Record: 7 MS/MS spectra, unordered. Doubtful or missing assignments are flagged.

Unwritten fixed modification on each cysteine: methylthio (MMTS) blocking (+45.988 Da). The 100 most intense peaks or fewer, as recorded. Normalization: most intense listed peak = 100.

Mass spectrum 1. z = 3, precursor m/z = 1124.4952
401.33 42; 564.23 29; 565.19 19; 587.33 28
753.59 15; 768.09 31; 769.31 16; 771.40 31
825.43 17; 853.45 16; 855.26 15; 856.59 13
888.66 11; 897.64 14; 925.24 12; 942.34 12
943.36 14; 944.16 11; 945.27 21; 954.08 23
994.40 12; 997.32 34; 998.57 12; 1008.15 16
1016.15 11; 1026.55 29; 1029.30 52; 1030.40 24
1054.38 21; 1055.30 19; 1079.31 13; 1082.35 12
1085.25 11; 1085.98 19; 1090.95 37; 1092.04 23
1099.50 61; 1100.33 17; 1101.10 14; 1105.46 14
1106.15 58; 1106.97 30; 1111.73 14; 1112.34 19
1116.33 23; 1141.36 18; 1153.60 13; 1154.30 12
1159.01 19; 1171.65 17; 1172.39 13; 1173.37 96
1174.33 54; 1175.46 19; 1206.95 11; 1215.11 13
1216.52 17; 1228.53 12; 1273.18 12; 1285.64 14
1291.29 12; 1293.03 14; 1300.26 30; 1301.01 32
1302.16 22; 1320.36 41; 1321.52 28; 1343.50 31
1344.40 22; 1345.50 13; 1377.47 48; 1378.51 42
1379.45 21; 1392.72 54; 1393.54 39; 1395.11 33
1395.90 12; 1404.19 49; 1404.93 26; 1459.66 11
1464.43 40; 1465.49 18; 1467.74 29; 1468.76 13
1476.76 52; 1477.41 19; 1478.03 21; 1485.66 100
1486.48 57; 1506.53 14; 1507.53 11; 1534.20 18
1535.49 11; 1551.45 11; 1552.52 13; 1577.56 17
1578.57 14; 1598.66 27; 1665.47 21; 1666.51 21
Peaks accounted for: y3 +PER at 401.33, y4 +Y at 564.23, y6 +GF at 768.09, y7 +S at 855.26, y8 +S at 942.34, y9 +S at 1029.30, y10 +S at 1116.33, y11 +G at 1173.37, y12 +F at 1320.36, y13 +G at 1377.47, y14 +S at 1464.43, y15 +S at 1551.45, y16 +N at 1665.47, y17 2+ +Q at 897.64, y22 2+ at 1159.01, y24 2+ +PW at 1301.01, y26 2+ +PS at 1392.72, y28 2+ +PA at 1476.76, b7 at 771.40, b9 +PW at 1054.38, b10 +S at 1141.36, b11 +S at 1228.53, b12 +D at 1343.50, b13 +Y at 1506.53, b14 +A at 1577.56, b15 2+ +Q at 853.45, b17 2+ +NS at 954.08, b18 2+ +S at 997.32, b20 2+ +GF at 1099.50, b22 2+ +GS at 1171.65, b23 2+ +S at 1215.11, b27 2+ at 1404.19, b28 2+ +Y at 1485.66, b30 2+ +PE at 1598.66, y8-NH3 at 925.24, b25-H2O 2+ at 1293.03, b27-H2O 2+ at 1395.11, y11 2+ or b5 at 587.33, y29 2+ or b29 2+ at 1534.20, y9 M+1 at 1030.40, y11 M+1 at 1174.33, y12 M+1 at 1321.52, b12 M+1 at 1344.40, y13 M+1 at 1378.51, y14 M+1 at 1465.49, b13 M+1 at 1507.53, y15 M+1 at 1552.52, b14 M+1 at 1578.57, y16 M+1 at 1666.51
Peptide: FRDPAPSPWSSDYAQNSSGFGSSSSGFYPER at M+1
Reliability: firm, 99%
Mods: none
Elemental formula: C149H204N40O51
Neutral mass: 3370.464 Da (M+1 peak)

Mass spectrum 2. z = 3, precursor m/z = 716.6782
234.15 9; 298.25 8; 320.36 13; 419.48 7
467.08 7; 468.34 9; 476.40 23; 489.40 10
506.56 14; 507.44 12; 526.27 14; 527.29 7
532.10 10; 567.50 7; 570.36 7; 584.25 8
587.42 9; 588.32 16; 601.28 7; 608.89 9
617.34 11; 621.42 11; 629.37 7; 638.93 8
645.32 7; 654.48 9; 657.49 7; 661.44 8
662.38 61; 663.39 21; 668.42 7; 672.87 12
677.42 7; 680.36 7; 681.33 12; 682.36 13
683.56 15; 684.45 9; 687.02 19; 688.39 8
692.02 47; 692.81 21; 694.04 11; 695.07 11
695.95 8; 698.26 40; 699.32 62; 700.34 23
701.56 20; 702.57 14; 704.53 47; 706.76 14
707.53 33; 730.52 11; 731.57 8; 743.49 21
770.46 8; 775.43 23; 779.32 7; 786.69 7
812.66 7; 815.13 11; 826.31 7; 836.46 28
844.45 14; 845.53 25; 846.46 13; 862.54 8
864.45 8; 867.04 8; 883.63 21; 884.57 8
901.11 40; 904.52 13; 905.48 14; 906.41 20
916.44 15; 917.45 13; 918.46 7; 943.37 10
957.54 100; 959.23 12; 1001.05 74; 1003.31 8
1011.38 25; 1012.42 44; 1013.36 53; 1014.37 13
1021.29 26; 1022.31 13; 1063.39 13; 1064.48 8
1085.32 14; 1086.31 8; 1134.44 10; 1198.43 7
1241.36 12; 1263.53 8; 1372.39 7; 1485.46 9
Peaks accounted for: y2 +SK at 234.15, y4 +EL at 476.40, y5 +W at 662.38, y6 +L at 775.43, y7 +M at 906.41, y8 +D at 1021.29, y9 +I at 1134.44, y10 +E at 1263.53, y17 2+ at 959.23, b6 at 588.32, b10 at 1013.36, b12 +ID at 1241.36, b12 2+ at 621.42, b13 +M at 1372.39, b13 2+ at 687.02, b14 +L at 1485.46, b14 2+ at 743.49, b15 2+ +W at 836.46, b16 2+ +E at 901.11, b17 2+ +L at 957.54, b18 2+ +S at 1001.05, y5-NH3 at 645.32, y12-H2O 2+ at 707.53, b7-H2O at 698.26, b7-NH3 at 699.32, y5 M+1 at 663.39, b7-NH3 M+1 at 700.34, b10 M+1 at 1014.37, y8 M+1 at 1022.31
Peptide: MVDGNAQPAEIDMLWELSK at M+1
Reliability: firm, 99%
Mods: none
Elemental formula: C93H147N23O31S2
Neutral mass: 2147.013 Da (M+1 peak)

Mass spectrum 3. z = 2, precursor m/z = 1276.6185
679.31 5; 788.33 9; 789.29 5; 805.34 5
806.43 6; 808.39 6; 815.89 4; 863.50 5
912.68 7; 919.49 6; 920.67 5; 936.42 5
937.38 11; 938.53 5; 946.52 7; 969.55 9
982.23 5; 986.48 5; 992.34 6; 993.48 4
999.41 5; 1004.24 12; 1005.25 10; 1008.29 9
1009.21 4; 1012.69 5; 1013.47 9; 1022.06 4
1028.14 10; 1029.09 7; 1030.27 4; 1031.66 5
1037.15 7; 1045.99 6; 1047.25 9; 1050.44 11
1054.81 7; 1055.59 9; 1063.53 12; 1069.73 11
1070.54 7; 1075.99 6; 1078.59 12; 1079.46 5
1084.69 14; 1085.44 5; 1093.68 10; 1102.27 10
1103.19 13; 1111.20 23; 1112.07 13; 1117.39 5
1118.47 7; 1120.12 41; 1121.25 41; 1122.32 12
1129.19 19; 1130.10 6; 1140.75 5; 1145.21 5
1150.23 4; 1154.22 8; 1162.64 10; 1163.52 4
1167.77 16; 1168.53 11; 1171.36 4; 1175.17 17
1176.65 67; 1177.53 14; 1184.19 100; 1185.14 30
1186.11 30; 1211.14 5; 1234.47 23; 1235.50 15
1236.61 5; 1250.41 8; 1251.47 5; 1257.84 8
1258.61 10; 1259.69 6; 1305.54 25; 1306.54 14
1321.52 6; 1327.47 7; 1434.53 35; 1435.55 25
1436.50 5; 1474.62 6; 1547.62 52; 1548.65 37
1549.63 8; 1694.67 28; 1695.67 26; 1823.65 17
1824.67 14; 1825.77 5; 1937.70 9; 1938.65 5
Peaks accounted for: y8 at 1004.24, y9 +L at 1117.39, y20 2+ at 1184.19, b9 at 992.34, b10 +E at 1121.25, b11 +L at 1234.47, b12 +A at 1305.54, b13 +E at 1434.53, b14 +L at 1547.62, b15 +F at 1694.67, b16 +E at 1823.65, b17 +N at 1937.70, b17 2+ at 969.55, b19 2+ +SM at 1078.59, b9 M+1 at 993.48, y8 M+1 at 1005.25, b10 M+1 at 1122.32, b11 M+1 at 1235.50, b12 M+1 at 1306.54, b13 M+1 at 1435.55, b14 M+1 at 1548.65, b15 M+1 at 1695.67, b16 M+1 at 1824.67, b17 M+1 at 1938.65
Peptide: LAPRPQAEEELAELFENSMTIY at M+1
Reliability: fair, 80%
Close rivals: LAPRPQAEEELAELFEN(+0.98)SMTIY (speculative, 15%)
Neutral mass: 2551.222 Da (M+1 peak)

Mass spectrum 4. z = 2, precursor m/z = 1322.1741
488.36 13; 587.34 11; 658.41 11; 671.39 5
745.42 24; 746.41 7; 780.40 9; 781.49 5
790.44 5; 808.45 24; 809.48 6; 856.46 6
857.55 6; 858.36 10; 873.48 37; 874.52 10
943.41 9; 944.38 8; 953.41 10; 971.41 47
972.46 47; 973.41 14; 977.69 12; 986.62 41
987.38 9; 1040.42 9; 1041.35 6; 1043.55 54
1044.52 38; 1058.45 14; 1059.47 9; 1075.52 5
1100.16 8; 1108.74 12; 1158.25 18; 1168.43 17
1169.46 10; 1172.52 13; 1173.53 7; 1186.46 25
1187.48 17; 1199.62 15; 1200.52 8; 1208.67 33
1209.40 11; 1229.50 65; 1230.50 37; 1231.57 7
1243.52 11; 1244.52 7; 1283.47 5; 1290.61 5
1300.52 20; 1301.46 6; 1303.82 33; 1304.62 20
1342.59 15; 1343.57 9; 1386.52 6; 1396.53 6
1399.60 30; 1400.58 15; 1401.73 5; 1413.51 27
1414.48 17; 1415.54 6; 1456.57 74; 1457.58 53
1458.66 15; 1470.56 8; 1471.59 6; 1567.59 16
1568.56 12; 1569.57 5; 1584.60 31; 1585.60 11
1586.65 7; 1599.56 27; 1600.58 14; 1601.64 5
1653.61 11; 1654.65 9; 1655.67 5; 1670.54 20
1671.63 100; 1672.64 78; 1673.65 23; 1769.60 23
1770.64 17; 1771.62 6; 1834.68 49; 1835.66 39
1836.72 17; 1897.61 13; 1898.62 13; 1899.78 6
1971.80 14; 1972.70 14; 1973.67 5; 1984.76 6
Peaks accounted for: y4 at 488.36, y5 +V at 587.34, y6 +A at 658.41, y7 +S at 745.42, y8 +Q at 873.48, y9 +V at 972.46, y10 +A at 1043.55, y11 +E at 1172.52, y12 +G at 1229.50, y13 +L at 1342.59, y14 +G at 1399.60, y15 +G at 1456.57, y16 +Q at 1584.60, y17 +S at 1671.63, y18 +Y at 1834.68, y19 +H at 1971.80, y19 2+ at 986.62, y23 2+ at 1208.67, b6 at 671.39, b7 +H at 808.45, b8 +Y at 971.41, b9 +S at 1058.45, b10 +Q at 1186.46, b11 +G at 1243.52, b12 +G at 1300.52, b13 +L at 1413.51, b14 +G at 1470.56, b15 +E at 1599.56, b16 +A at 1670.54, b17 +V at 1769.60, b18 +Q at 1897.61, b19 +S at 1984.76, y8-NH3 at 856.46, y16-NH3 at 1567.59, y23-H2O 2+ at 1199.62, b7-H2O at 790.44, b8-H2O at 953.41, b9-H2O at 1040.42, b10-H2O at 1168.43, b12-NH3 at 1283.47, b13-NH3 at 1396.53, a7 at 780.40, a8 at 943.41, y22 2+ or a10 at 1158.25, b16-NH3 or y17-H2O at 1653.61, y7 M+1 at 746.41, b7 M+1 at 809.48, y8 M+1 at 874.52, y9 M+1 at 973.41, b9-H2O M+1 at 1041.35, y10 M+1 at 1044.52, b9 M+1 at 1059.47, y11 M+1 at 1173.53, b10 M+1 at 1187.48, y12 M+1 at 1230.50, b11 M+1 at 1244.52, b12 M+1 at 1301.46, y13 M+1 at 1343.57, y14 M+1 at 1400.58, b13 M+1 at 1414.48, y15 M+1 at 1457.58, b14 M+1 at 1471.59, y16-NH3 M+1 at 1568.56, y16 M+1 at 1585.60, b15 M+1 at 1600.58, y17 M+1 at 1672.64, b17 M+1 at 1770.64, y18 M+1 at 1835.66, b18 M+1 at 1898.62, y19 M+1 at 1972.70
Peptide: IITVEDHYSQGGLGEAVQSAVALER at M+1
Reliability: firm, 98%
Mods: none
Elemental formula: C114H184N32O40
Neutral mass: 2642.334 Da (M+1 peak)

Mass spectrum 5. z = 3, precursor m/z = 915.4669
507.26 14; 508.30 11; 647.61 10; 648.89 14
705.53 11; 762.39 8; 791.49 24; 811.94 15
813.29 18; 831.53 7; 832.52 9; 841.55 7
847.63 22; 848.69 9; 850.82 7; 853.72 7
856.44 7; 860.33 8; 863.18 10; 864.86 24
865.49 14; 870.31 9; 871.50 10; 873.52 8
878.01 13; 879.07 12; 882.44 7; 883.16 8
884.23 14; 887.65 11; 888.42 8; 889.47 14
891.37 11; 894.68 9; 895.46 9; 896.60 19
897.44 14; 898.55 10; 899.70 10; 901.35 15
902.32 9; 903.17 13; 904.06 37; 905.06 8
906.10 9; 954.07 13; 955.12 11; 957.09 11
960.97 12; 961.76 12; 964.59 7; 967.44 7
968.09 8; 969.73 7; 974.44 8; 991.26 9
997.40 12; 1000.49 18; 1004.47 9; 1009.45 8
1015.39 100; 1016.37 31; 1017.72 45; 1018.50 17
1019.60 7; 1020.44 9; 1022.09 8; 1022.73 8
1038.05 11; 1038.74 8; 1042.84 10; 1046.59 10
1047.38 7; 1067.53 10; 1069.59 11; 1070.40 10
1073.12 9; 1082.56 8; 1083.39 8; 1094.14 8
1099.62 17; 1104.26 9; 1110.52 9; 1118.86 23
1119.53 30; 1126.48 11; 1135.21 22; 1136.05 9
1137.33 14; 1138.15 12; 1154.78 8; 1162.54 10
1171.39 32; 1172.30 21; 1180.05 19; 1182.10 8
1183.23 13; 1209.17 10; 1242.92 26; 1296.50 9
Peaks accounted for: y4 at 507.26, y7 +PNI at 831.53, y9 +PS at 1015.39, y10 +F at 1162.54, b9 at 884.23, b11 +LE at 1126.48, b13 +GI at 1296.50, b13 2+ at 648.89, b14 2+ +I at 705.53, b16 2+ +DG at 791.49, b8 or y7-H2O at 813.29, b17 2+ or y16-H2O 2+ at 864.86, b19 2+ or y18-H2O 2+ at 957.09, b10 or y9-H2O at 997.40, y9 M+1 at 1016.37
Peptide: IVDQGSNVALEGIIDGFPSPNISWSK at M+1
Reliability: good, 85%
Close rivals: IVDQGSNVALEGIIDGFPSPN(+0.98)ISWSK (speculative, 5%)
Mods: none
Elemental formula: C123H191N31O40
Neutral mass: 2743.379 Da (M+1 peak)

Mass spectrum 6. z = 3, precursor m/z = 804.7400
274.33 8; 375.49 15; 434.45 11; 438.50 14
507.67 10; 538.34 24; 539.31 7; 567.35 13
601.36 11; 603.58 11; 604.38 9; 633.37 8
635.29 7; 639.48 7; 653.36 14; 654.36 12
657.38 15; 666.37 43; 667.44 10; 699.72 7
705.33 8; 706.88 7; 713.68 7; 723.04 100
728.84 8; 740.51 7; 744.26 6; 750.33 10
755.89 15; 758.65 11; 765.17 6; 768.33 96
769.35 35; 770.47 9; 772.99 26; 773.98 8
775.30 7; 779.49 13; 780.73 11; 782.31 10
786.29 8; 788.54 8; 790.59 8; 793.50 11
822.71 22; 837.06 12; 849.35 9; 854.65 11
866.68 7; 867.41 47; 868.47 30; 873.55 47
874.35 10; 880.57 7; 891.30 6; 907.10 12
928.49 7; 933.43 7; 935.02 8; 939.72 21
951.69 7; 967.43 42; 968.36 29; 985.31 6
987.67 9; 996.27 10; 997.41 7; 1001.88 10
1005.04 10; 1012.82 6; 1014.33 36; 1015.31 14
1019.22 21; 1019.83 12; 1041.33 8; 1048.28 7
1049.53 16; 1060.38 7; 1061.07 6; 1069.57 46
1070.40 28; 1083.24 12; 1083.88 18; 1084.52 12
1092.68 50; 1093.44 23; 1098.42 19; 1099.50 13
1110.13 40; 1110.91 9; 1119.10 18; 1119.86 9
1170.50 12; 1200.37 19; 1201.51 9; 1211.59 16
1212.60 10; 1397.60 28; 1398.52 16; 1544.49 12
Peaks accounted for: y4 at 538.34, y5 +D at 653.36, y6 +D at 768.33, y7 +V at 867.41, y8 +F at 1014.33, y8 2+ at 507.67, y10 +GE at 1200.37, y11 2+ +L at 657.38, y12 2+ +M at 723.04, y13 2+ +L at 779.49, y15 2+ +MG at 873.55, y17 2+ +EV at 987.67, y19 2+ +PL at 1092.68, y21 2+ +GV at 1170.50, b6 at 567.35, b7 +V at 666.37, b10 +MGL at 967.43, b11 +M at 1098.42, b12 +L at 1211.59, b14 +GE at 1397.60, b15 2+ +F at 772.99, b16 2+ +V at 822.71, b19 2+ +DDY at 1019.22, b20 2+ +T at 1069.57, b21 2+ +V at 1119.10, y6-H2O at 750.33, y7-H2O at 849.35, b18-H2O 2+ at 928.49, b20-H2O 2+ at 1060.38, b21-H2O 2+ at 1110.13, y4 M+1 at 539.31, b7 M+1 at 667.44, y6 M+1 at 769.35, y7 M+1 at 868.47, b10 M+1 at 968.36, y8 M+1 at 1015.31, b11 M+1 at 1099.50, y10 M+1 at 1201.51, b12 M+1 at 1212.60, b14 M+1 at 1398.52
Peptide: AGVPLEVMGLMLGEFVDDYTVR at M+1
Reliability: firm, 99%
Mods: none
Elemental formula: C108H171N25O33S2
Neutral mass: 2411.198 Da (M+1 peak)

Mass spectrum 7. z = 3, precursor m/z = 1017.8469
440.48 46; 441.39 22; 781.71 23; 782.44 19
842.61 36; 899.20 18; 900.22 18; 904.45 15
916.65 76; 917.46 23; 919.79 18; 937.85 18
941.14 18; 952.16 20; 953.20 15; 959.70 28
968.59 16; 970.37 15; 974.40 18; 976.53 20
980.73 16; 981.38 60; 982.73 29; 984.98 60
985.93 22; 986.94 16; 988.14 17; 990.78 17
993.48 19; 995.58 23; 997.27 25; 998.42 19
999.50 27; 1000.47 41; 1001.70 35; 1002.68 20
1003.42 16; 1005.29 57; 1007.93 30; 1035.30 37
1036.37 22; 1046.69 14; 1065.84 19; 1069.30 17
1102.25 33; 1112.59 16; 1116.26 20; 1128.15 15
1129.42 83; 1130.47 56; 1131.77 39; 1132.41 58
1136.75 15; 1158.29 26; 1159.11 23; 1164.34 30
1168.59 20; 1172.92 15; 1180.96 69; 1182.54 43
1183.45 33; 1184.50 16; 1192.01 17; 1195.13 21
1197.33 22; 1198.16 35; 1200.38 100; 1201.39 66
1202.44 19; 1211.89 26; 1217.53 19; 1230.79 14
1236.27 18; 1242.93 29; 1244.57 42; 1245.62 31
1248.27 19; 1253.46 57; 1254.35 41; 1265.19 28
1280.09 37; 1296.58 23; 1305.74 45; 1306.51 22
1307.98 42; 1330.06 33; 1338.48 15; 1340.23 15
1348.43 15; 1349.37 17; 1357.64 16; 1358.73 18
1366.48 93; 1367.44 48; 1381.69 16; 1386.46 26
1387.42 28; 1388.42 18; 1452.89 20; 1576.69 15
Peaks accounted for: y10 at 1129.42, y16 2+ at 842.61, y17 2+ +L at 899.20, y19 2+ +FA at 1007.93, y22 2+ +DAA at 1136.75, b11 at 1035.30, b13 +FA at 1253.46, b14 +L at 1366.48, b16 2+ +PV at 781.71, b25 2+ at 1248.27, b26 2+ +D at 1305.74, b12-H2O at 1164.34, y11 or y23 2+ at 1200.38, a14 or y26 2+ at 1338.48, b11 M+1 at 1036.37, y10 M+1 at 1130.47, b13 M+1 at 1254.35, b14 M+1 at 1367.44
Peptide: GSMVGAFQDAAFALPVSTVANPVYTDPPVK at M+2
Reliability: tentative, 60%
Close rivals: GSMVGAFQDAAFALPVSTVAN(+0.98)PVYTDPPVK at M+1 (speculative, 20%); GSMVGAFQ(+0.98)DAAFALPVSTVANPVYTDPPVK at M+1 (speculative, 10%)
Neutral mass: 3050.519 Da (M+2 peak)

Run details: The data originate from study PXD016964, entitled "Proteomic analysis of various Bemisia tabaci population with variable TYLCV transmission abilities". The origin of the sample is Bemisia tabaci. Sample conditions: material: whole adult insects; medium: cotton seedlings. The digesting enzyme was trypsin. Spectra from LTQ Orbitrap Velos. Fragment masses are of low resolution, good to about 0.5 m/z.